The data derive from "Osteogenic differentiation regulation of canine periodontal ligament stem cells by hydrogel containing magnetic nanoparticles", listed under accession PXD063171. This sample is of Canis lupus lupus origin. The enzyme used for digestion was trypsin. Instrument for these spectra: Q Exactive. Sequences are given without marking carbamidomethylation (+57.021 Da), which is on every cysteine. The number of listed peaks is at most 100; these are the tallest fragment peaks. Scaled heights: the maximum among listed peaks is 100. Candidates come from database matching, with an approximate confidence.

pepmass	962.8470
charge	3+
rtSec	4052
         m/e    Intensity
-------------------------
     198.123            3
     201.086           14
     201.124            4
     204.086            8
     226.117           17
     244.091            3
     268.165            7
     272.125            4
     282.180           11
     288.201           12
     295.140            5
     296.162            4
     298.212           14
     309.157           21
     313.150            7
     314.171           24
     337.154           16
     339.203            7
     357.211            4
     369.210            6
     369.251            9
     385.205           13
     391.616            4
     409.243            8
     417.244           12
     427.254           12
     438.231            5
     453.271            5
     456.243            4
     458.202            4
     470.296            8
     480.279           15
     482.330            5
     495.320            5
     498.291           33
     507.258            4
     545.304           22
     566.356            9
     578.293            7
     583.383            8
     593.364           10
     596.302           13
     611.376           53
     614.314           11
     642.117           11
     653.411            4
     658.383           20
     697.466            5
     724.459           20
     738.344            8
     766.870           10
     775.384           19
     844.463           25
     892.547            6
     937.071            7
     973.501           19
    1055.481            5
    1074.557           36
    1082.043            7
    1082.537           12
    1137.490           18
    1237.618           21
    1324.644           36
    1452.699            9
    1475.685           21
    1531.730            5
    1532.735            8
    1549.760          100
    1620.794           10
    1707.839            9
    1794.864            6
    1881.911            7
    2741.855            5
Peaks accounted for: y2 +LR (288.201) | y3 +E (417.244) | y4 +Q (545.304) | y5 +L (658.383) | y6 +W (844.463) | y7 +E (973.501) | y8 +T (1074.557) | y9 +Y (1237.618) | y10 +S (1324.644) | y11 +Q (1452.699) | y12 +P (1549.760) | y12²⁺ (775.384) | y13 +A (1620.794) | y14 +S (1707.839) | y15 +S (1794.864) | y16 +S (1881.911) | y19²⁺ +PAL (1082.043) | b2 +EA (201.086) | b3 +L (314.171) | b4 +L (427.254) | b5 +A (498.291) | b6 +L (611.376) | b7 +L (724.459) | b9 +PA (892.547) | y12-H2O (1531.730) | y12-NH3 (1532.735) | y12-NH3²⁺ (766.870) | b3-H2O (296.162) | b4-H2O (409.243) | b5-H2O (480.279) | b6-H2O (593.364) | a5 (470.296) | a6 (583.383) | PQ-CO internal (198.123) | LS internal (201.124) | PQ internal (226.117) | LPA internal (282.180) | PQS-H2O internal (295.140) | ALL internal (298.212) | PQS internal (313.150) | PALS internal (369.210) | ALLA internal (369.251) | PALSS internal (456.243) | y19²⁺ 13C (1082.537)
Leading candidate: EALLALLPALSSSAPQSYTEWLQELR
Posterior probability: 0.99
Formula: C131H208N32O41
Precursor error: +0.6 ppm
Matched intensity: 74%
Species: Canis lupus